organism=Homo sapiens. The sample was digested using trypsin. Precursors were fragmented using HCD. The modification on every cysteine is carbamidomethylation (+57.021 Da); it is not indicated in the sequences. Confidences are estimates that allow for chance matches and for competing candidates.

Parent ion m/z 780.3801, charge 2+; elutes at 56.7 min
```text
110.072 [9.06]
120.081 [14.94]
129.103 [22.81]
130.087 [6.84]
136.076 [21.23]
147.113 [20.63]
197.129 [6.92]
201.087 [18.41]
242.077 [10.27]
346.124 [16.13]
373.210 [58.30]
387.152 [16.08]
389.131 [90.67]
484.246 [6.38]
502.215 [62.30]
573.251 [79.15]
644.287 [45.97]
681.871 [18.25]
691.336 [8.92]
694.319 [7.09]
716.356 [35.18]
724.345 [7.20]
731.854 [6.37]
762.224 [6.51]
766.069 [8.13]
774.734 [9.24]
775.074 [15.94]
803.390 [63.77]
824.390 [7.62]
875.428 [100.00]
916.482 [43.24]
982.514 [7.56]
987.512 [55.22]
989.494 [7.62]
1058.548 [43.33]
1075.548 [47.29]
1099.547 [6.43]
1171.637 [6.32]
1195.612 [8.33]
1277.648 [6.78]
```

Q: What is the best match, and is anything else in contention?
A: [Carbamyl]-SEELAALSSQQPEK
Conf.: secure, 99%

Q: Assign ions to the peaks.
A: y1-H2O (129.103), y1-NH3 (130.087), y1 (147.113), b2-H2O (242.077), y3 (373.210), b3 (389.131), y4-NH3 (484.246), b4 (502.215), b5 (573.251), b6 (644.287), y6 (716.356), y7 (803.390), y8 (916.482), y9 (987.512), y10 (1058.548), y11 (1171.637)

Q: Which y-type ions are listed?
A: y1, y3, y6, y7, y8, y9, y10 and y11.